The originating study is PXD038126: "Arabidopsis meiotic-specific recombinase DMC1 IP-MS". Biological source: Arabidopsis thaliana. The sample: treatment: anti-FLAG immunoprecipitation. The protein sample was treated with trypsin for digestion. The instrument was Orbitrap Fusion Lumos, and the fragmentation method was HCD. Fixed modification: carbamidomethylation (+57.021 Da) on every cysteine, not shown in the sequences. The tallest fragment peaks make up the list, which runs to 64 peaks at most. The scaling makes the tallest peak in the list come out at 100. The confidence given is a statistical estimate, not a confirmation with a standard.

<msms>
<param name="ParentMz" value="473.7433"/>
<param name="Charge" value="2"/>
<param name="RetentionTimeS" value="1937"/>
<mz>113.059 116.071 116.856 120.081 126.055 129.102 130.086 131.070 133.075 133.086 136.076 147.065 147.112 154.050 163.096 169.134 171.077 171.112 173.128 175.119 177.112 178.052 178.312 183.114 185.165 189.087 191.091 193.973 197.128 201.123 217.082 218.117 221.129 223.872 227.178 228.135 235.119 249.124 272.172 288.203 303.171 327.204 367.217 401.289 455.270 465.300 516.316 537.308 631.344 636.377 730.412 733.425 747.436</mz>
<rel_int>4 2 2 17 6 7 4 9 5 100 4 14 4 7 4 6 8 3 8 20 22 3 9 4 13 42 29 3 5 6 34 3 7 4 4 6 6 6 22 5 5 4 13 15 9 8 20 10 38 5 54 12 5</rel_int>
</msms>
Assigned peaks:
m/z 175.12: y1 +R
m/z 288.20: y2 +L
m/z 401.29: y3 +L
m/z 516.32: y4 +D
m/z 631.34: y5 +D
m/z 730.41: y6 +V
m/z 217.08: b2 +SE
m/z 189.09: a2
Call: SEVDDLLR
P(correct): 0.99
Modifications: none; Calculated monoisotopic mass: 945.4767 Da; Mass error: -4.9 ppm; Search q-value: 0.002; Observed mass: 945.472 Da; Order not fixed by the main ion series: S1-E2